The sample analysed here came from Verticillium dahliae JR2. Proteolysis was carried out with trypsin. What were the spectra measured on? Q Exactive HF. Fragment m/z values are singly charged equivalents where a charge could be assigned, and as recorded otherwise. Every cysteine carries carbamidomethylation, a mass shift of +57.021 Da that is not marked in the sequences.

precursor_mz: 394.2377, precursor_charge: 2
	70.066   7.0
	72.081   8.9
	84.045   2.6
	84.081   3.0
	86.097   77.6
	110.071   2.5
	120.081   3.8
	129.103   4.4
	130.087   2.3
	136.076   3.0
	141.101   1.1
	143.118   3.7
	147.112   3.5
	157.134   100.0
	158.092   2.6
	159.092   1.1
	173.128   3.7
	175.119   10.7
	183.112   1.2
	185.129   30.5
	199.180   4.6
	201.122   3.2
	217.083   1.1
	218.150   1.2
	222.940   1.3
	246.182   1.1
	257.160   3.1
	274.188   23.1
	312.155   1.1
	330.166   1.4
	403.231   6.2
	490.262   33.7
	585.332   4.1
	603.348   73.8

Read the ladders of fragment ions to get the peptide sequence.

The precursor at m/z 394.2377, charge 2+, has a neutral mass of 786.461 Da.

The y ladder begins at 19.018 (water plus a proton) and is read from the C-terminus:
y1 175.119: +156.101 = R
y2 274.188: +99.069 = V
y3 403.231: +129.043 = E
y4 490.262: +87.031 = S
y5 603.348: +113.086 = L/I
Intact peptide (MH+) less the final y ion: 184.12 = a gap (could be A + L/I, in either order)

That gives <184.12>LSEVR; these steps do not settle the rest. I and L are not distinguished.

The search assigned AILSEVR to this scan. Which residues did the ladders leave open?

184.12 Da is AI, whose residues add up to 184.121.
Peptide mass: 786.460 Da (calculated).

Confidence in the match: very high
Peaks accounted for: 175.119: y1; 274.188: y2; 403.231: y3; 490.262: y4; 603.348: y5; 185.129: b2; 158.092: y1-NH3; 257.160: y2-NH3; 585.332: y5-H2O; 157.134: a2; 173.128: int LS-CO; 183.112: int LS-H2O; 201.122: int LS; 217.083: int SE; 312.155: int LSE-H2O; 330.166: int LSE; 72.081: imm. V; 84.045: imm. E-H2O; 86.097: imm. L/I